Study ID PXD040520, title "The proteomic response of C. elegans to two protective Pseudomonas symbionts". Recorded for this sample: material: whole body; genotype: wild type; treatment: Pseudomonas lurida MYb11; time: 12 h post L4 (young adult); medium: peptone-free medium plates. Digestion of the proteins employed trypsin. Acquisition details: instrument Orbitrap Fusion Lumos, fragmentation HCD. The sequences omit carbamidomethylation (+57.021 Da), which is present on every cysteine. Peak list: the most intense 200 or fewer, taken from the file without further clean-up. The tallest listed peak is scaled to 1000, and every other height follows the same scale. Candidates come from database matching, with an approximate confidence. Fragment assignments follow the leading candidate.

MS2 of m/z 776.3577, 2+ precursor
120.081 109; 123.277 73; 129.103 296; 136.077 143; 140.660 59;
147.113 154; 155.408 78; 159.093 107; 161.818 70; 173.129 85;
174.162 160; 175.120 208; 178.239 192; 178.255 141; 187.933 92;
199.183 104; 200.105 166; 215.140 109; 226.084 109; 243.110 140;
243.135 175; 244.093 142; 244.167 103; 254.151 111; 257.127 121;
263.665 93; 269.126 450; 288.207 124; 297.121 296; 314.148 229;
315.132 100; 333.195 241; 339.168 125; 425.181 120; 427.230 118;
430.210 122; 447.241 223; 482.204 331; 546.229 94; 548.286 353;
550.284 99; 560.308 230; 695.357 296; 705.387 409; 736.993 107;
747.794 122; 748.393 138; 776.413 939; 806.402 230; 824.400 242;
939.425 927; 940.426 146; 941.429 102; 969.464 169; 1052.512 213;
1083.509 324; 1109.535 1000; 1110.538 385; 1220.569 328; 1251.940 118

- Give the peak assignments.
  147.113 is y1 | 333.195 is y2 | 447.241 is y3 | 548.286 is y4 | 695.357 is y5 | 824.400 is y6 | 939.425 is y7 | 1052.512 is y8 | 1109.535 is y9 | 244.093 is b3 | 315.132 is b4 | 129.103 is y1-H2O | 430.210 is y3-NH3 | 1220.569 is y10-NH3 | 226.084 is b3-H2O | 297.121 is b4-H2O | 425.181 is b5-H2O | 482.204 is b6-H2O | 200.105 is internal AQ | 257.127 is internal GAQ | 314.148 is internal GGAQ | 120.081 is Imm-F | 159.093 is Imm-W | 940.426 is y7 13C | 941.429 is y7 13C2 | 1110.538 is y9 13C

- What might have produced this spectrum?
  EGGAQGIDEFTNWK (confidence 99%)